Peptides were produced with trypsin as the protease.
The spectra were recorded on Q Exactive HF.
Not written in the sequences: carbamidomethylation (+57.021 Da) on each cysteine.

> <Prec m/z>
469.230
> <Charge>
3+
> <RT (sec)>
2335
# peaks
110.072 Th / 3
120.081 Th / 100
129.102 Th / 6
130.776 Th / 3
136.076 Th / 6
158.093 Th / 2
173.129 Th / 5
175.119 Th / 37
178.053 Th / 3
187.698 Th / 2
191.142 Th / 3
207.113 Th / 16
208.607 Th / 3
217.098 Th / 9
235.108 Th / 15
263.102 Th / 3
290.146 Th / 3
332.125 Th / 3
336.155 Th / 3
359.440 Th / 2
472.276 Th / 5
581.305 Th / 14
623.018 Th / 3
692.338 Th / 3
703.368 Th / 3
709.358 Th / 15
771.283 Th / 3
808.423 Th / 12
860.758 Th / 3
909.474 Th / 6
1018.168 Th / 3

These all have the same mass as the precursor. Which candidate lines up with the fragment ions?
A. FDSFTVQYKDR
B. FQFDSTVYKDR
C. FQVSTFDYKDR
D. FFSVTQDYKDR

A, that is, FDSFTVQYKDR.

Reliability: 99%
What each peak is: 120.081 = F immonium, 136.076 = Y immonium, 158.093 = y1-NH3, 175.119 = y1, 235.108 = a2, 263.102 = b2, 290.146 = y2, 332.125 = b3-H2O, 336.155 = internal-SFT, 581.305 = y4, 692.338 = y5-NH3, 709.358 = y5, 808.423 = y6, 909.474 = y7